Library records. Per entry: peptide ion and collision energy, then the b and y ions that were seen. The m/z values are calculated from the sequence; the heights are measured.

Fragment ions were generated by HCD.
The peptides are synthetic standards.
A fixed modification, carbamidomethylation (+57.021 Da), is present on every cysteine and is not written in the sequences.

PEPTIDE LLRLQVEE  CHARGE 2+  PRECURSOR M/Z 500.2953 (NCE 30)
[
148.060 <52> = y(1)
227.175 <5> = b(2)
277.103 <11> = y(2)
312.713 <24> = b(5)^2
362.247 <10> = b(6)^2
376.171 <4> = y(3)
383.277 <11> = b(3)
426.769 <8> = b(7)^2
496.361 <6> = b(4)
624.419 <88> = b(5)
723.488 <100> = b(6)
773.415 <19> = y(6)
852.530 <69> = b(7)
886.499 <10> = y(7)
]

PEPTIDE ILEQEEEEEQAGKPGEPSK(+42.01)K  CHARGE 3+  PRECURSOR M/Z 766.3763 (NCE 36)
[
147.113 <4> = y(1)
227.175 <29> = b(2)
317.218 <12> = y(2)
356.218 <5> = b(3)
392.714 <5> = y(7)^2
404.250 <7> = y(3)
484.277 <2> = b(4)
501.303 <62> = y(4)
520.790 <4> = y(10)^2
584.820 <2> = y(11)^2
613.319 <2> = b(5)
630.346 <3> = y(5)
649.341 <4> = y(12)^2
687.367 <7> = y(6)
713.862 <6> = y(13)^2
778.384 <7> = y(14)^2
784.420 <100> = y(7)
834.392 <2> = b(15)^2
842.905 <6> = y(15)^2
898.913 <2> = b(16)^2
907.426 <6> = y(16)^2
912.515 <6> = y(8)
969.536 <23> = y(9)
971.455 <2> = y(17)^2
1035.977 <5> = y(18)^2
1040.573 <19> = y(10)
1168.632 <5> = y(11)
1297.675 <5> = y(12)
1426.717 <4> = y(13)
1555.760 <2> = y(14)
]

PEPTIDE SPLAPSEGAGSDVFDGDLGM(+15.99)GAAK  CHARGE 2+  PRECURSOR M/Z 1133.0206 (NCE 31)
[
147.113 <6> = y(1)
185.092 <36> = b(2)
218.150 <10> = y(2)
289.187 <3> = y(3)
298.176 <100> = b(3)
346.208 <16> = y(4)
369.213 <75> = b(4)
466.266 <4> = b(5)
493.244 <5> = y(5)
550.265 <17> = y(6)
553.298 <2> = b(6)
663.349 <23> = y(7)
682.341 <5> = b(7)
739.362 <2> = b(8)
778.376 <3> = y(8)
810.399 <3> = b(9)
835.398 <29> = y(9)
948.918 <22> = y(20)^2
950.425 <12> = y(10)
984.436 <7> = y(21)^2
1069.480 <3> = b(12)
1097.493 <17> = y(11)
1168.548 <2> = b(13)
1196.562 <8> = y(12)
1311.589 <5> = y(13)
1398.621 <4> = y(14)
1430.643 <2> = b(15)
1455.642 <11> = y(15)
1526.679 <3> = y(16)
1583.701 <9> = y(17)
1712.743 <2> = y(18)
1799.775 <2> = y(19)
1896.828 <13> = y(20)
]